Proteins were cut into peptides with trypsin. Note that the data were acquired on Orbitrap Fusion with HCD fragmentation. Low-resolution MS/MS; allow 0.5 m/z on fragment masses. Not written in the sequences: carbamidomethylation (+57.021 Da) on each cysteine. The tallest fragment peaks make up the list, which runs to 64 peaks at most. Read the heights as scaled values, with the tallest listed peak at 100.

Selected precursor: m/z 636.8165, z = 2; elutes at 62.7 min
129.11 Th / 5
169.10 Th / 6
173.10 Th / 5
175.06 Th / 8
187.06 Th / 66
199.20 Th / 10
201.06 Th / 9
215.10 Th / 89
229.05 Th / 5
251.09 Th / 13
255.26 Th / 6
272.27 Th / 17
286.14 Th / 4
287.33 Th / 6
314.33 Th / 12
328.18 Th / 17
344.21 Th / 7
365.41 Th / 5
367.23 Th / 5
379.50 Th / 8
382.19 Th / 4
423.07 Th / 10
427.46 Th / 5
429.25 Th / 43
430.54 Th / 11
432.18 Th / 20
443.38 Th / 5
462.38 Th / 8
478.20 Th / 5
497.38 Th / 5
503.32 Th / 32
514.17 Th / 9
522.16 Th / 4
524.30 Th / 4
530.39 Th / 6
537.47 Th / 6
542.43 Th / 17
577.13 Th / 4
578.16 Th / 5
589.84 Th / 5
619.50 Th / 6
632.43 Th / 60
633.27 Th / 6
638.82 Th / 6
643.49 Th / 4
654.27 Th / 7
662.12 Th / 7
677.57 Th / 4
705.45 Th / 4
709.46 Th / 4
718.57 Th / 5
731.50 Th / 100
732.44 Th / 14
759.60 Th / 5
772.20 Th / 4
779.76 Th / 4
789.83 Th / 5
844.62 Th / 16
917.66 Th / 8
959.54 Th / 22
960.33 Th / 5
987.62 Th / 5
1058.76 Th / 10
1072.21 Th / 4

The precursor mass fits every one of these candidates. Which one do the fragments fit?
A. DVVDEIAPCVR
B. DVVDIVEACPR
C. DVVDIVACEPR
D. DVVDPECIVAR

(B)
Matching the b and y ions to the spectrum gives 8 for A, 14 for B, 12 for C and 8 for D.

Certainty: very strong
Peak assignments:
ion	m/z
y1	175.06
a2	187.06
b2	215.10
y2-NH3	255.26
y2	272.27
a3	286.14
b3	314.33
y7^2	423.07
b4	429.25
y3	432.18
y4	503.32
b5-H2O	524.30
b5	542.43
y5	632.43
y5 iso1	633.27
y6	731.50
y6 iso1	732.44
y7	844.62
y8	959.54
y9	1058.76